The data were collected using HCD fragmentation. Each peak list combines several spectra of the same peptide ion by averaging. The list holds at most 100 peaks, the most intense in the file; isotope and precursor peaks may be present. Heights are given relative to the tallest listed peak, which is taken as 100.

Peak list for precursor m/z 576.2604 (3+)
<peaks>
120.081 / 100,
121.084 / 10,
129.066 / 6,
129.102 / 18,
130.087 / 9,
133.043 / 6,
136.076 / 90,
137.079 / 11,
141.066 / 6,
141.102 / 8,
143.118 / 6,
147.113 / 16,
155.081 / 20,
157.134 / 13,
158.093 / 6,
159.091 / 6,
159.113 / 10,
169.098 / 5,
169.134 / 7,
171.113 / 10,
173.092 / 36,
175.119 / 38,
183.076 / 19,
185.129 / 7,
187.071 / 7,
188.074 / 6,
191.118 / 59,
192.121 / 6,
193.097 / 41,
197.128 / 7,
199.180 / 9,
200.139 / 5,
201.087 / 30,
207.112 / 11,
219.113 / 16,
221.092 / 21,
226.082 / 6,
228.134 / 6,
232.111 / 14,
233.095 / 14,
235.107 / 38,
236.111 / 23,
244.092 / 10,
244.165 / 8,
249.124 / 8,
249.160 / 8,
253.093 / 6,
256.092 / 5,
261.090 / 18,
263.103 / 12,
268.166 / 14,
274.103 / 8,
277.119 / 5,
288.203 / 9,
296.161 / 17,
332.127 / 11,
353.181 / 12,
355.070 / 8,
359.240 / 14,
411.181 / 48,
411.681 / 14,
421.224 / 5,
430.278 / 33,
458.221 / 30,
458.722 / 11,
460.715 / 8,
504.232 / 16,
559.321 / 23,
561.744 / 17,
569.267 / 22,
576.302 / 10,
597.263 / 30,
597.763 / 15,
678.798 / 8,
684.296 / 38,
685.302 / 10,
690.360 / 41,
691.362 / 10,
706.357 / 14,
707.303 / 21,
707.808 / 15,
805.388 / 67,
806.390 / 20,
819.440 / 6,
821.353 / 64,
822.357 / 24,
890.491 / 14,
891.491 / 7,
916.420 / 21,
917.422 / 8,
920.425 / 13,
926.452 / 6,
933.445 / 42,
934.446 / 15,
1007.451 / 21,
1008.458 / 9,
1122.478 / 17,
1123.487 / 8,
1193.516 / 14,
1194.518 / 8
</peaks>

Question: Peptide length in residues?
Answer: 15 amino acid residues.

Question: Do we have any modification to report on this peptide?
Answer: The answer is yes: nitration on Y12.

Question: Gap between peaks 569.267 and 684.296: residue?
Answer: That is a gap of 115.029, so it matches aspartate (D) (residue mass 115.027).

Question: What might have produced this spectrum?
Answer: EAIGYADSVHDY(+44.99)VSR
Match confidence: very high

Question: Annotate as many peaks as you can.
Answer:
- Imm-Y, 136.076
- Imm-Y M+1, 137.079
- y1-NH3, 158.093
- a2, 173.092
- y1, 175.119
- b2-H2O, 183.076
- b2, 201.087
- int. ADS-H2O, 256.092
- int. ADS, 274.103
- b3-H2O, 296.161
- b4-H2O, 353.181
- y6++, 411.181
- y6++ M+1, 411.681
- y7++, 460.715
- y8++, 504.232
- y9++, 561.744
- y4, 569.267
- y10++, 597.263
- y10++ M+1, 597.763
- y11++, 678.798
- y5, 684.296
- y5 M+1, 685.302
- y12++, 707.303
- y12++ M+1, 707.808
- y6, 821.353
- y6 M+1, 822.357
- y7, 920.425
- y8, 1007.451
- y8 M+1, 1008.458
- y9, 1122.478
- y9 M+1, 1123.487
- y10, 1193.516
- y10 M+1, 1194.518

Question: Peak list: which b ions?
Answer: b2.

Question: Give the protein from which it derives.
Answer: Bacterioferritin (bfr, P0ABD3), residues 103 to 117.

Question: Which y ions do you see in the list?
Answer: y1, y4, y5, y6, y7, y8, y9, y10, y11 and y12.

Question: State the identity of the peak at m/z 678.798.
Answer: m/z 678.798 corresponds to y11++, i.e. the last 11 residues (YADSVHDYVSR), charge 2+.